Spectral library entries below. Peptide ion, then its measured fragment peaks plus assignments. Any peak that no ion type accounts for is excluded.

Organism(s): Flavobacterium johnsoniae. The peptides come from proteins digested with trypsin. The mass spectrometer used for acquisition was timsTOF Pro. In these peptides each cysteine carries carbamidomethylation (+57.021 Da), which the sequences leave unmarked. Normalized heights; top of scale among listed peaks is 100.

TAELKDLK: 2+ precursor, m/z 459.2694
[
260.196 [51] [y2]
357.214 [33] [y3-18]
373.232 [21] [y6^2]
375.226 [58] [y3]
408.744 [16] [y7^2]
415.219 [14] [b4]
486.256 [44] [int(ELKD)]
503.321 [36] [y4]
616.406 [82] [y5]
640.332 [30] [b6-18]
658.335 [84] [b6]
727.429 [32] [y6-18]
745.441 [100] [y6]
816.483 [48] [y7]
]
Chance of being right: 0.99